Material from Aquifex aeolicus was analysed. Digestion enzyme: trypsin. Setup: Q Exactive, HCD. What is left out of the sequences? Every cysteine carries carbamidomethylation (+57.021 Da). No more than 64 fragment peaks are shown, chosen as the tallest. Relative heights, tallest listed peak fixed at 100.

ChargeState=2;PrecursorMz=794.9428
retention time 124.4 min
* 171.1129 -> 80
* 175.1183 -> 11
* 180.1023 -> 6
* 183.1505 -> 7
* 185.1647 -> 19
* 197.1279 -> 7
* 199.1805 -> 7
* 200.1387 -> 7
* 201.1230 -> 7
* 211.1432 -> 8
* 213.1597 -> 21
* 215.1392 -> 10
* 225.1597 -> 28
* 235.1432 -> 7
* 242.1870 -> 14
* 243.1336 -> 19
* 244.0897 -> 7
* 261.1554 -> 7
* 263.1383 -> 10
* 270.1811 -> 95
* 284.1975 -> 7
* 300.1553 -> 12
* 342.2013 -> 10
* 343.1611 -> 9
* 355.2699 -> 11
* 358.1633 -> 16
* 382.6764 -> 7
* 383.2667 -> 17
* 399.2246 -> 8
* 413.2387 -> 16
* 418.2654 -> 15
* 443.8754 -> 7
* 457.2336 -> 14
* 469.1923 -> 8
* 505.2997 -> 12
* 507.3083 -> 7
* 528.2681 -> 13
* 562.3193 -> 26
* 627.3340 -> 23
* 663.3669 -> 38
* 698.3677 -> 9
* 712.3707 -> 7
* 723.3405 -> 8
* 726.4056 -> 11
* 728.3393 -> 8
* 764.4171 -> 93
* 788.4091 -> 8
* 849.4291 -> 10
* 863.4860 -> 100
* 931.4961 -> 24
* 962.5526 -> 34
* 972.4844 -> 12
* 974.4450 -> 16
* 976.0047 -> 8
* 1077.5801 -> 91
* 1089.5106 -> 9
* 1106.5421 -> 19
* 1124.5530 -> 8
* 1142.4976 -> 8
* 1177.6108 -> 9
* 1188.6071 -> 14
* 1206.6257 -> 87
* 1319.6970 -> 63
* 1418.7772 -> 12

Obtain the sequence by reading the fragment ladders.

Given a precursor m/z of 794.9428 and a charge of 2+, the neutral mass equals 1587.871 Da.

With water plus a proton (19.018) as the starting point, the y ladder from the C-terminus reads:
y 418.2654: +399.2476 = residues left unassigned
y 505.2997: +87.0343 = S
y 562.3193: +57.0196 = G
y 663.3669: +101.0476 = T
y 764.4171: +101.0502 = T
y 863.4860: +99.0689 = V
y 962.5526: +99.0666 = V
y 1077.5801: +115.0275 = D
y 1206.6257: +129.0456 = E
y 1319.6970: +113.0713 = L/I
y 1418.7772: +99.0802 = V
How far from the last y ion to MH+? 170.10 = a gap that may be A + V, or G + L/I (this step gives no order)

Starting from a proton (1.007), the b series reads from the N-terminus:
b2 171.1129: +170.1056 = a gap that may be A + V, or G + L/I (this step gives no order)
b3 270.1811: +99.0682 = V
b4 383.2667: +113.0856 = L/I
b6 627.3340: +244.0673 = a gap that may be D + E (this step gives no order)
b7 726.4056: +99.0716 = V

From these steps alone: [170.1056 Da]VLEDVVTTGS[399.2476 Da]. Read L as L or I.

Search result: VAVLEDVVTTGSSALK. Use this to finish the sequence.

The gap of 170.1056 is VA, calculated 170.106.
The gap of 399.2476 is SALK, calculated 399.248.
Total: 1587.872 Da calculated, 1587.871 Da from the precursor.

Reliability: 99%
What each peak is: y9 = 863.4860; b3 = 270.1811; y8 = 764.4171; y11 = 1077.5801; y12 = 1206.6257; b2 = 171.1129; y13 = 1319.6970; y7 = 663.3669; y10 = 962.5526; y6 = 562.3193; b6 = 627.3340; VL internal = 213.1597; LE internal = 243.1336; VL-CO internal = 185.1647; b4 = 383.2667; LED internal = 358.1633; AVLE internal = 413.2387; y4 = 418.2654; a3 = 242.1870; y12-H2O = 1188.6071; y14 = 1418.7772; y5 = 505.2997; b7 = 726.4056; a4 = 355.2699; VLE internal = 342.2013; LE-CO internal = 215.1392; AVL internal = 284.1975; VT internal = 201.1230